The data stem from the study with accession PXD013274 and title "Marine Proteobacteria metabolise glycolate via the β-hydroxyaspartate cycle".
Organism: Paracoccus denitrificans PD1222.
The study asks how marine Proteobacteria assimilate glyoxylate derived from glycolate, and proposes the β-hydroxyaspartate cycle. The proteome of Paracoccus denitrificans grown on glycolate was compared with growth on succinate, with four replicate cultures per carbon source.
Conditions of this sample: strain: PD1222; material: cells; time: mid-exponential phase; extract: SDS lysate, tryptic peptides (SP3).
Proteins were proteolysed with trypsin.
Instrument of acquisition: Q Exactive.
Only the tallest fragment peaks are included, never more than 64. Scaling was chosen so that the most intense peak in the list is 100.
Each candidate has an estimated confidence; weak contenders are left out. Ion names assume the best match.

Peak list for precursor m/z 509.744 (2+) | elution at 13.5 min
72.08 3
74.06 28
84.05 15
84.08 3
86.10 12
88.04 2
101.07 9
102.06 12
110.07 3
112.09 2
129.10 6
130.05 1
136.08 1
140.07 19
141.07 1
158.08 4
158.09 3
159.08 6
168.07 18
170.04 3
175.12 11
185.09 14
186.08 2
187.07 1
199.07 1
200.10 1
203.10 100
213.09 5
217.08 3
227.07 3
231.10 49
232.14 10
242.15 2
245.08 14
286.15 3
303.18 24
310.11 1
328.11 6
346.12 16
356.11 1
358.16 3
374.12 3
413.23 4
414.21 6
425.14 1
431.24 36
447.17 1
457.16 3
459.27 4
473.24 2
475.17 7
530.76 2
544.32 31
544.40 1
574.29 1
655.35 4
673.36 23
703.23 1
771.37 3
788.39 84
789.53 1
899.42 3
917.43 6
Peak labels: 175.12: y1, 232.14: y2, 303.18: y3, 431.24: y4, 544.32: y5, 673.36: y6, 788.39: y7, 917.43: y8, 231.10: b2, 346.12: b3, 475.17: b4, 158.09: y1-NH3, 286.15: y3-NH3, 413.23: y4-H2O, 414.21: y4-NH3, 655.35: y6-H2O, 771.37: y7-NH3, 899.42: y8-H2O, 213.09: b2-H2O, 328.11: b3-H2O, 457.16: b4-H2O, 74.06: a1, 203.10: a2, 447.17: a4, 200.10: internal QA, 217.08: internal ED-CO, 227.07: internal ED-H2O, 242.15: internal IQ, 245.08: internal ED, 356.11: internal EDE-H2O, 358.16: internal DEI, 374.12: internal EDE, 84.05: Imm-E-H2O, 86.10: Imm-L/I, 88.04: Imm-D, 101.07: Imm-Q, 102.06: Imm-E, 112.09: Imm-R-NH3
Candidates, best first:
- TEDEIQAGR (prob. 0.99)
Modified residues: none
Chemical formula: C40H67N13O18
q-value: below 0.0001
Organism: Paracoccus denitrificans
Precursor neutral mass: 1017.473 Da
Stretches of unproven order: none